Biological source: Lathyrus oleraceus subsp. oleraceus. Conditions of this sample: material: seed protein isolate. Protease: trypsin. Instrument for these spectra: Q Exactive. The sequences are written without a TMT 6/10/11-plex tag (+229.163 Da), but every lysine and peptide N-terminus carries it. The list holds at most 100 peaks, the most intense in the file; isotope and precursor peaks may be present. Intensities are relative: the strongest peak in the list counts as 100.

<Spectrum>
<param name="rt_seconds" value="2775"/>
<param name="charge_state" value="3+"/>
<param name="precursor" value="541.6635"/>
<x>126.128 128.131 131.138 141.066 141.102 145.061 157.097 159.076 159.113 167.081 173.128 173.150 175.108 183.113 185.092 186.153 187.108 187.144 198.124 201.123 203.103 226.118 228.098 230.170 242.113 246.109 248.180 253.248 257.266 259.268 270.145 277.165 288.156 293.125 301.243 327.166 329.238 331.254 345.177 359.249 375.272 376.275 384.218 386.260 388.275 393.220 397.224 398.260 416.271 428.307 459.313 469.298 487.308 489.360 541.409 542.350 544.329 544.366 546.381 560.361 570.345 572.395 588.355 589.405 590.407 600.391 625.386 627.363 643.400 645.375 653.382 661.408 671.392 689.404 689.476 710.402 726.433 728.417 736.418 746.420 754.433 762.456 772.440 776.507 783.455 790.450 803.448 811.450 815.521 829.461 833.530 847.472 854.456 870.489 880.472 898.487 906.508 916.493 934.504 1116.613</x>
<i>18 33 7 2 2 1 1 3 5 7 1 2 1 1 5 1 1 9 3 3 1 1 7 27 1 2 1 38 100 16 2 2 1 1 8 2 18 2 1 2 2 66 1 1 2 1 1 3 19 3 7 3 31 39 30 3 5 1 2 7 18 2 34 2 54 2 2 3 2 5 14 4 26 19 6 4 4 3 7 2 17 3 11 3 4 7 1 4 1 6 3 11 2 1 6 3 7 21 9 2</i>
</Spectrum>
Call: VSATTTGSVTLK [almost certain, 99%]
Mass error: +1.9 ppm
Bonds covered: 11 of 11
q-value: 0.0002
Protein match: argininosuccinate synthase (KIW84_054050, A0A9D4WWL8)
Location: 412-423
Protein's organism: Pisum sativum
Order taken from the database: none
Marked peaks:
reporter	126.128
reporter	128.131
reporter	131.138
int SA-H2O	141.066
int GS	145.061
int SA	159.076
int SV-CO	159.113
int VT-CO	173.128
int TT-CO	175.108
int VT-H2O	183.113
int TT-H2O	185.092
int SV	187.108
int VT	201.123
int TT	203.103
int TGS-H2O	228.098
intact tag	230.170
int TGS	246.109
int SVT-H2O	270.145
int SVT	288.156
a1	301.243
b1	329.238
int TGSV	345.177
y1-NH3	359.249
y1	376.275
a2	388.275
b2-H2O	398.260
b2	416.271
a3	459.313
b3-H2O	469.298
b3	487.308
y2	489.360
a4	560.361
b4-H2O	570.345
y3-H2O	572.395
b4	588.355
y3	590.407
a5	661.408
b5-H2O	671.392
b5	689.404
y4	689.476
a6	762.456
b6-H2O	772.440
y5	776.507
b6	790.450
y6-H2O	815.521
b7-H2O	829.461
y6	833.530
b7	847.472
a8	906.508
b8-H2O	916.493
b8	934.504
b10-H2O	1116.613